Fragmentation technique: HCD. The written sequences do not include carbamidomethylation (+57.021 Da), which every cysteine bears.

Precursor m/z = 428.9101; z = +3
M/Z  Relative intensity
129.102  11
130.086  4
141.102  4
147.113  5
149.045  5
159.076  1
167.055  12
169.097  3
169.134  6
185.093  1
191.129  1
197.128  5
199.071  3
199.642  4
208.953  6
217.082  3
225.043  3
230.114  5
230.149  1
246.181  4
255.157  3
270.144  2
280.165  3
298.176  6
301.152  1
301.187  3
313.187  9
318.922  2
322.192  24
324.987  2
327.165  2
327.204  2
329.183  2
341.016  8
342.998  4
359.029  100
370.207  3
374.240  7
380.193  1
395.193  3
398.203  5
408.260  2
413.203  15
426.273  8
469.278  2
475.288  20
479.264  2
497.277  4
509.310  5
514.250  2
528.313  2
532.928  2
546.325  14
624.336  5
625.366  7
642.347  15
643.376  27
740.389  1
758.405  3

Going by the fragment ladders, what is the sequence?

Charge 3+ and m/z 428.9101 put the neutral mass of the precursor at 1283.708 Da.

y series, C-terminal residue first, counted from water plus a proton (19.018):
y1 147.113: +128.095 = K
y2 246.181: +99.068 = V
y 374.240: +128.059 = maybe Q, or A + G; order not shown
y 475.288: +101.048 = T
y 546.325: +71.037 = A
y 643.376: +97.051 = P
y 758.405: +115.029 = D
From the last y ion to the whole peptide (MH+): 526.31 = unidentified residues

From the N-terminus, the b series, with one proton (1.007) as its origin:
b2 230.149: +229.142 = maybe K + T; order not shown
b3 327.204: +97.055 = P
b4 426.273: +99.069 = V
b6 642.347: +216.074 = maybe D + T, or E + S; order not shown

Given the precursor mass, the b ion at 426.273 and the y ion at 758.405 break bonds that are 101.05 apart: T

Together the steps give (229.142 Da)PVTDPAT(128.059 Da)VK, with each open stretch written as its mass.

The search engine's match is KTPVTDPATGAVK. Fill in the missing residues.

229.142 = KT (calculated 229.143)
128.059 = GA (calculated 128.059)
Total: 1283.709 Da calculated, 1283.708 Da from the precursor.

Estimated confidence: almost certain
Fragment annotation:
* 147.113 = y1+
* 246.181 = y2+
* 374.240 = y4+
* 475.288 = y5+
* 546.325 = y6+
* 643.376 = y7+
* 322.192 = y7++
* 758.405 = y8+
* 230.149 = b2+
* 327.204 = b3+
* 426.273 = b4+
* 642.347 = b6+
* 370.207 = b7++
* 129.102 = y1-H2O+
* 130.086 = y1-NH3+
* 528.313 = y6-H2O+
* 625.366 = y7-H2O+
* 313.187 = y7-H2O++
* 740.389 = y8-H2O+
* 408.260 = b4-H2O+
* 509.310 = b5-H2O+
* 255.157 = b5-H2O++
* 624.336 = b6-H2O+
* 141.102 = internal PA-CO
* 159.076 = internal TG
* 169.097 = internal PA
* 169.134 = internal PV-CO
* 197.128 = internal PV
* 199.071 = internal TD-H2O
* 217.082 = internal TD
* 230.114 = internal ATG
* 270.144 = internal PAT
* 280.165 = internal TPV-H2O
* 298.176 = internal TPV
* 301.152 = internal ATGA
* 327.165 = internal PATG
* 329.183 = internal TGAV
* 398.203 = internal PATGA
* 413.203 = internal PVTD